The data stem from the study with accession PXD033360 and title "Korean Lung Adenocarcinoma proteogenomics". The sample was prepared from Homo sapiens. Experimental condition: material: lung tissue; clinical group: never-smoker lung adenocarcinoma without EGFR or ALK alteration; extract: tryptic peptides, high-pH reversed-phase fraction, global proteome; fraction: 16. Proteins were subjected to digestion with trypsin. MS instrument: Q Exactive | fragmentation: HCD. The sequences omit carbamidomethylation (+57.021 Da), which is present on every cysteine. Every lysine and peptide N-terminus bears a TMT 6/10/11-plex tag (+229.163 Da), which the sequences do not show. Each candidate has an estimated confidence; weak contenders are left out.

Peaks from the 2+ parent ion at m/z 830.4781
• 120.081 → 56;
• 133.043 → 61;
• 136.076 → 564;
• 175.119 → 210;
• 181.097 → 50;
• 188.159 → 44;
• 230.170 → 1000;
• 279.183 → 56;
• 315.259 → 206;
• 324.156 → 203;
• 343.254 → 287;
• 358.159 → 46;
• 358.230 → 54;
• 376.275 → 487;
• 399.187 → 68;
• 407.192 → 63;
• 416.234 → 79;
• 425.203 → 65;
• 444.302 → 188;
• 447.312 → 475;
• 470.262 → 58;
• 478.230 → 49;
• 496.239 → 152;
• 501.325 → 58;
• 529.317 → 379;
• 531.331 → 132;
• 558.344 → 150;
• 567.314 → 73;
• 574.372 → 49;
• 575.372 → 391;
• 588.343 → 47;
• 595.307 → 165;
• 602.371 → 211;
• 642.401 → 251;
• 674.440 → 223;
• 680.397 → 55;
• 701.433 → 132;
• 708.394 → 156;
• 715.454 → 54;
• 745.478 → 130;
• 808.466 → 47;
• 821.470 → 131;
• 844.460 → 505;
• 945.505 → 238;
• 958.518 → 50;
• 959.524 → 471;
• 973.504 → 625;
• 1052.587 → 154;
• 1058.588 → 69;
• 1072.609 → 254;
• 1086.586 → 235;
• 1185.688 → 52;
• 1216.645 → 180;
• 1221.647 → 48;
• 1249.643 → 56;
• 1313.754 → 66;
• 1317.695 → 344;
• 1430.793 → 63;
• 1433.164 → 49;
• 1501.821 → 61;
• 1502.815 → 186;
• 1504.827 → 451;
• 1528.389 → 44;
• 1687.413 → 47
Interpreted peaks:
175.12	y_1
588.34	y_5
701.43	y_6
945.51	y_8
1058.59	y_9
1216.65	y_11
1317.70	y_12
343.25	b_1
444.30	b_2
531.33	b_3
602.37	b_4
715.45	b_5
959.52	b_7
1072.61	b_8
1185.69	b_9
1313.75	b_10
315.26	a_1
574.37	a_4
821.47	prec-H2O²⁺
358.16	int LDE
230.17	cleaved tag
First choice: LTSALDELLQATR
Confidence: 99%
Modifications: only the fixed ones; Chemical formula: C69[13C]4H127N18[15N]O24; Theoretical neutral mass: 1658.9406 Da; Intensity explained: 38%; Bond coverage: 10 of 12; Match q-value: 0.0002; Source protein: Pentraxin-related protein PTX3 (PTX3, P26022); Position in protein: 113-125; Taxon: Homo sapiens; Order not shown by the fragments: D6-E7, A11-T12